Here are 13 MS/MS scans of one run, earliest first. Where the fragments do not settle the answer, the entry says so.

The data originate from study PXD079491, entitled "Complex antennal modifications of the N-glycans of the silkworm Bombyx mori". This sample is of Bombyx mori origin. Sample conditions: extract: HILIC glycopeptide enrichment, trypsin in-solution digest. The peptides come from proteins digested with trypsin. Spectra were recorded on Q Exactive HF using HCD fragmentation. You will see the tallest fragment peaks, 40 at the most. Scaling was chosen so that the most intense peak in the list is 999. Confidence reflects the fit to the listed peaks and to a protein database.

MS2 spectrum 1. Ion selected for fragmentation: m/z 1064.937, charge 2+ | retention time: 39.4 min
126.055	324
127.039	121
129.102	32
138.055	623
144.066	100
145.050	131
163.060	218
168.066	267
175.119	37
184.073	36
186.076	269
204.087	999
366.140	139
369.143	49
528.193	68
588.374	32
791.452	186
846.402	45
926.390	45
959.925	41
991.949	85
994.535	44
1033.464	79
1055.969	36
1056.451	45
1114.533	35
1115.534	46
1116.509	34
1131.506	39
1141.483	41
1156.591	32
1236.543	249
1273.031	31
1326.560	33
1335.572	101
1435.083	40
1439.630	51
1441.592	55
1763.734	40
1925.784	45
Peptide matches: {"EEGDSGIDANSQGSC(+57.02)SSSDVK": "60%"}
Labelled peaks: 926.390 = y9, 1141.483 = y11 +SQ, 1326.560 = y13 +AN, 1441.592 = y14 +D, 129.102 = y1-H2O

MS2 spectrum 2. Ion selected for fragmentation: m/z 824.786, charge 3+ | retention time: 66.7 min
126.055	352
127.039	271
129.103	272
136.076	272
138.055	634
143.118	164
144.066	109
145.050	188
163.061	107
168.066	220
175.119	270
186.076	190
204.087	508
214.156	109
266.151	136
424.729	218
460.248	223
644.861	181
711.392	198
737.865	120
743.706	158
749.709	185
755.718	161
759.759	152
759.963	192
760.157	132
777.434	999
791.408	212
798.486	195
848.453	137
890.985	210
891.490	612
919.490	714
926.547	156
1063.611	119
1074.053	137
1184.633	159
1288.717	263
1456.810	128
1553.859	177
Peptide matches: {"RVQAAGQHAPPAPQHQGLAAPTLR": "90%"}
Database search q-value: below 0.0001
Labelled peaks: 175.119 = y1 +R, 798.486 = y8, 926.547 = y9 +Q, 1063.611 = y10 +H, 1288.717 = y12 +PQ, 644.861 = y12²⁺, 1456.810 = y14 +PA, 1553.859 = y15 +P, 777.434 = y15²⁺, 711.392 = b7, 848.453 = b8 +H, 424.729 = b8²⁺, 919.490 = b9 +A, 460.248 = b9²⁺, 1184.633 = b12 +PPA, 891.490 = a9, 266.151 = internal APP

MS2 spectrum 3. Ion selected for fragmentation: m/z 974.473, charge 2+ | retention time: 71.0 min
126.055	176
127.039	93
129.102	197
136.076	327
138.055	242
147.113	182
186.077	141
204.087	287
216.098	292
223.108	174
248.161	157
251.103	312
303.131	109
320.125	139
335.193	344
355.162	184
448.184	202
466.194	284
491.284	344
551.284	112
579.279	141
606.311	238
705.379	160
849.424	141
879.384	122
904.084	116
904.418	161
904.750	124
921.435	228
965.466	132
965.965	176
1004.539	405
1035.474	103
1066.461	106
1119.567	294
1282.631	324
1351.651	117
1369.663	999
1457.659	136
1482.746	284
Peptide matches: {"YSSQISYDGNKVDGVSTK": "99%"}
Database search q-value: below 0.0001
Labelled peaks: 147.113 = y1 +K, 248.161 = y2 +T, 335.193 = y3 +S, 491.284 = y5 +GV, 606.311 = y6 +D, 705.379 = y7 +V, 1004.539 = y10 +GNK, 1119.567 = y11 +D, 1282.631 = y12 +Y, 1369.663 = y13 +S, 1482.746 = y14 +I, 849.424 = y16²⁺ +SQ, 251.103 = b2 +YS, 466.194 = b4 +SQ, 579.279 = b5 +I, 1457.659 = b13, 129.102 = y1-H2O, 551.284 = y11-H2O²⁺, 1351.651 = y13-H2O, 320.125 = b3-H2O, 448.184 = b4-H2O, 223.108 = a2, 965.466 = precursor-H2O²⁺, 965.965 = precursor-NH3²⁺, 216.098 = internal SQ, 303.131 = internal SSQ, 136.076 = imm Y

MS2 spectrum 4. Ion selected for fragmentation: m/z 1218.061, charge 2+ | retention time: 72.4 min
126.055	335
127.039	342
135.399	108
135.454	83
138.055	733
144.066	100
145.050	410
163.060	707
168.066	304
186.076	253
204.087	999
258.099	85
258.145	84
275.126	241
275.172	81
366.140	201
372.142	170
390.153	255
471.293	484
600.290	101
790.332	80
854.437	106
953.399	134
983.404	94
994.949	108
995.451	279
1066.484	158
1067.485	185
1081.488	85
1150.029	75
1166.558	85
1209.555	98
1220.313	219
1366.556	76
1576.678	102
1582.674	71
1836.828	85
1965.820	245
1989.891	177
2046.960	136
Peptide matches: {"HHDPLPEHSEWSEGPNDPVQK": "90%"}
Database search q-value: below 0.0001
Labelled peaks: 275.172 = y2 +QK, 471.293 = y4 +PV, 854.437 = y8, 275.126 = b2 +HH, 390.153 = b3 +D, 600.290 = b5 +PL, 258.145 = y2-NH3, 372.142 = b3-H2O

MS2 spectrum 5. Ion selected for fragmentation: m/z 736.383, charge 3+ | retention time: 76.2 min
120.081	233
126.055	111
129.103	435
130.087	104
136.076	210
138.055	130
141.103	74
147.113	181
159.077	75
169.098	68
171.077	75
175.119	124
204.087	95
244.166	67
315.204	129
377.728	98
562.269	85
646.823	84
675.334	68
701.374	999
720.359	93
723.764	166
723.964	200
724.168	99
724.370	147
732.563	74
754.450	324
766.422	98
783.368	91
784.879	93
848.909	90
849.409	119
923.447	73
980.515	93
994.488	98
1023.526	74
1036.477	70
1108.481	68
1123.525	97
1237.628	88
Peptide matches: {"VIEHLDSEAEASTAPAATVPAK": "90%"}
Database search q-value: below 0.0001
Labelled peaks: 147.113 = y1 +K, 315.204 = y3 +PA, 754.450 = y8, 377.728 = y8²⁺, 923.447 = b8, 994.488 = b9 +A, 1123.525 = b10 +E, 562.269 = b10²⁺, 129.103 = y1-H2O, 130.087 = y1-NH3

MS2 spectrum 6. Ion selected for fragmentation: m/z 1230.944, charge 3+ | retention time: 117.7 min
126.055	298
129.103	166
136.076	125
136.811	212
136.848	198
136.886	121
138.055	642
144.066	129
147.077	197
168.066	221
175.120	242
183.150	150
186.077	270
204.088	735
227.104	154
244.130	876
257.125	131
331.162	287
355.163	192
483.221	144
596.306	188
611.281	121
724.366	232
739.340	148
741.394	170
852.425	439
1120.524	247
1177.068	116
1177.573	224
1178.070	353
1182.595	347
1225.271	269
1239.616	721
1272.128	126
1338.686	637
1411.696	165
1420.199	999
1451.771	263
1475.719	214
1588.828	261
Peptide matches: {"LPEQQQQPGSQGQEHETTVHIVGPFYSVQSAQR": "90%"}
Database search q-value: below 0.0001
Labelled peaks: 175.120 = y1 +R, 1182.595 = y10, 1239.616 = y11 +G, 1338.686 = y12 +V, 1451.771 = y13 +I, 1588.828 = y14 +H, 1420.199 = y26²⁺, 596.306 = b5, 724.366 = b6 +Q, 852.425 = b7 +Q, 1120.524 = b20²⁺, 1177.068 = b21²⁺ +I, 1411.696 = y26-NH3²⁺, 1475.719 = y27-NH3²⁺, 183.150 = a2, 1225.271 = precursor-NH3³⁺, 227.104 = internal PE, 257.125 = internal QQ, 355.163 = internal PEQ, 483.221 = internal PEQQ, 611.281 = internal PEQQQ, 739.340 = internal PEQQQQ, 136.076 = imm Y, 1177.573 = b21²⁺ 13C, 1178.070 = b21²⁺ 13C2

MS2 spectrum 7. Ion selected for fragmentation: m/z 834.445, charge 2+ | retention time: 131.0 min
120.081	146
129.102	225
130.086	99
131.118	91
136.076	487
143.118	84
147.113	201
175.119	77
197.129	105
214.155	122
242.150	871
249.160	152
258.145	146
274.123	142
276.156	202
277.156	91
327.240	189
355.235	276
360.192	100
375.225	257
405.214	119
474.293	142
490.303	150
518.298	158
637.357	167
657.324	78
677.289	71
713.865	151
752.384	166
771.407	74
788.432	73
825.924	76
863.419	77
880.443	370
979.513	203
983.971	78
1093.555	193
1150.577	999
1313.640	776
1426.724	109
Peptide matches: {"AGILYGNVQDYVVEK": "99%"}
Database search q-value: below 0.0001
Labelled peaks: 147.113 = y1 +K, 276.156 = y2 +E, 375.225 = y3 +V, 474.293 = y4 +V, 637.357 = y5 +Y, 752.384 = y6 +D, 880.443 = y7 +Q, 979.513 = y8 +V, 1093.555 = y9 +N, 1150.577 = y10 +G, 1313.640 = y11 +Y, 657.324 = y11²⁺, 1426.724 = y12 +L, 713.865 = y12²⁺, 242.150 = b3 +AGI, 355.235 = b4 +L, 518.298 = b5 +Y, 788.432 = b8 +GNV, 129.102 = y1-H2O, 130.086 = y1-NH3, 258.145 = y2-H2O, 863.419 = y7-NH3, 771.407 = b8-NH3, 214.155 = a3, 327.240 = a4, 490.303 = a5, 825.924 = precursor-NH3²⁺, 249.160 = internal LY-CO, 277.156 = internal LY, 136.076 = imm Y

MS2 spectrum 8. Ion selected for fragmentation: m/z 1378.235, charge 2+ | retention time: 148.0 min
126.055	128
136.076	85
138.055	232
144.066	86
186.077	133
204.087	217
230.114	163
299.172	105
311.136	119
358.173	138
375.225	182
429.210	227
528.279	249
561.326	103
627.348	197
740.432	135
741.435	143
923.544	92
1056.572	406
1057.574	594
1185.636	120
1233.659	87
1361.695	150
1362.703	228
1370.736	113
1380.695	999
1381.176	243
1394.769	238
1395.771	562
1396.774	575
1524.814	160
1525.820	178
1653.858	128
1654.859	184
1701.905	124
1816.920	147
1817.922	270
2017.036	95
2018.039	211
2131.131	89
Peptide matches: {"TQQAVVISLYEEPIQPQQAASVVEK": "90%"}
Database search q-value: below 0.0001
Labelled peaks: 375.225 = y3 +VEK, 561.326 = y5 +SV, 1056.572 = y10, 1394.769 = y13 +PIQ, 230.114 = b2 +TQ, 358.173 = b3 +Q, 429.210 = b4 +A, 528.279 = b5 +V, 627.348 = b6 +V, 740.432 = b7 +I, 1361.695 = b12, 299.172 = internal QAV, 136.076 = imm Y, 1362.703 = b12 13C

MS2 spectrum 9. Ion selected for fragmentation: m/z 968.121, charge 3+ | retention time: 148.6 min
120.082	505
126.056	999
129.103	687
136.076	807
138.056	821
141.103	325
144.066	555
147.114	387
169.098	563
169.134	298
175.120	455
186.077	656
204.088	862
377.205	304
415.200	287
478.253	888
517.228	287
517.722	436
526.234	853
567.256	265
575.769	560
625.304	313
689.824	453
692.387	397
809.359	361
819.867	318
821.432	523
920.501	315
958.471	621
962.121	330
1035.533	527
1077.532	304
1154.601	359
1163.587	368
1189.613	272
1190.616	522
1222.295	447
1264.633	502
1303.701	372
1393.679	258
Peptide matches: {"QQHDSNVNQVVEMETQDVETITTEK": "99%"}
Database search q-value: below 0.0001
Labelled peaks: 147.114 = y1 +K, 377.205 = y3 +TE, 478.253 = y4 +T, 692.387 = y6 +TI, 821.432 = y7 +E, 920.501 = y8 +V, 1035.533 = y9 +D, 1163.587 = y10 +Q, 1264.633 = y11 +T, 1393.679 = y12 +E, 809.359 = b7, 526.234 = b9²⁺ +NQ, 575.769 = b10²⁺ +V, 625.304 = b11²⁺ +V, 689.824 = b12²⁺ +E, 819.867 = b14²⁺ +ME, 129.103 = y1-H2O, 517.228 = b9-H2O²⁺, 517.722 = b9-NH3²⁺, 567.256 = b10-NH3²⁺, 962.121 = precursor-H2O³⁺

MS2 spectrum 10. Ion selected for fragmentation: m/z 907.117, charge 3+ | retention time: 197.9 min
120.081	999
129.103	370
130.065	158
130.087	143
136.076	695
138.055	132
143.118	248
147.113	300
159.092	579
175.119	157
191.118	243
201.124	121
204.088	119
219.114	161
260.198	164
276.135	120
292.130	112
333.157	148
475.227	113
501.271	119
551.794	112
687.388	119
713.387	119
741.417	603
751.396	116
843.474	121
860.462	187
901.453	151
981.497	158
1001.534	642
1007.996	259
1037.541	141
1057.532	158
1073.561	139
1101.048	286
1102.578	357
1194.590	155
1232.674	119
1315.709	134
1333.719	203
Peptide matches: {"AFNWSVFADYADETC(+57.02)KQELLAIK": "90%"}
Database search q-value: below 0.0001
Labelled peaks: 147.113 = y1 +K, 260.198 = y2 +I, 1007.996 = y17²⁺, 1057.532 = y18²⁺ +V, 1101.048 = y19²⁺ +S, 219.114 = b2 +AF, 333.157 = b3 +N, 129.103 = y1-H2O, 130.087 = y1-NH3, 1315.709 = y11-NH3, 191.118 = a2, 120.081 = imm F, 136.076 = imm Y, 159.092 = imm W

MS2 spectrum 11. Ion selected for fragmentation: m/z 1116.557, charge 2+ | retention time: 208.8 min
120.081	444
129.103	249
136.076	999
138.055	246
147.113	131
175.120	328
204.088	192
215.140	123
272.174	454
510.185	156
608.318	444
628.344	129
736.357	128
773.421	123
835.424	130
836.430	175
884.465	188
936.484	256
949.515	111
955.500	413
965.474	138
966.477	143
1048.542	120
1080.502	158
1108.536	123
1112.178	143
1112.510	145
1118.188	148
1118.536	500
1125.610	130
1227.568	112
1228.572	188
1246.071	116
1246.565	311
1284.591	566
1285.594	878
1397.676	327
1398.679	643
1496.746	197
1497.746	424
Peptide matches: {"YGITSDVVLGFDELDGYVNR": "90%"}
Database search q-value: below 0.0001
Labelled peaks: 175.120 = y1 +R, 608.318 = y5, 836.430 = y7 +LD, 965.474 = y8 +E, 1080.502 = y9 +D, 1227.568 = y10 +F, 1284.591 = y11 +G, 1397.676 = y12 +L, 1496.746 = y13 +V, 736.357 = b7, 835.424 = b8 +V, 120.081 = imm F, 136.076 = imm Y, 966.477 = y8 13C, 1285.594 = y11 13C

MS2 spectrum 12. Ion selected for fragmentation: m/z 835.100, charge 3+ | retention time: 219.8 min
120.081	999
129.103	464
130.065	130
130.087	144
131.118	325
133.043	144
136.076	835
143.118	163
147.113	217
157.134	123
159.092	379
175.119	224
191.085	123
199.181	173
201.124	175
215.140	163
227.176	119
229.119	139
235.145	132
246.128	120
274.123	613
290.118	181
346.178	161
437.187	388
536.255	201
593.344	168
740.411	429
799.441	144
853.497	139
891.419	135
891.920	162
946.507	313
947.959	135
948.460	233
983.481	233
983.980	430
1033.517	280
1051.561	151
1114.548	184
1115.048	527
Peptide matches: {"DKSDLLFGVEQGVDM(+15.99)IFASFIR": "60%"}
Labelled peaks: 175.119 = y1 +R, 593.344 = y5, 740.411 = y6 +F, 853.497 = y7 +I, 1051.561 = y9-CH4SO, 120.081 = imm F

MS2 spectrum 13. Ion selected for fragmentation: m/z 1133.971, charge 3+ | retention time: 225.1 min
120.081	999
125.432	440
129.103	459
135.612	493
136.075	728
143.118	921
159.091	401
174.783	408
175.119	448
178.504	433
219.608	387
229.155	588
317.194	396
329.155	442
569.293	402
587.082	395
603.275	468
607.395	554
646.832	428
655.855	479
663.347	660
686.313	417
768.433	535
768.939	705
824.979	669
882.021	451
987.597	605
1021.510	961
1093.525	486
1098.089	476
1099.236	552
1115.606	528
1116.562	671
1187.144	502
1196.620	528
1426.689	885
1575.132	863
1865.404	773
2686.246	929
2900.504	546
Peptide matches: {"NYGNFQVILFIILLLLVYFSENINELAAR": "60%"}
Labelled peaks: 175.119 = y1 +R, 317.194 = y3 +AA, 1116.562 = y10, 1426.689 = y12 +YF, 1196.620 = b10, 768.433 = y7-H2O, 120.081 = imm F, 136.075 = imm Y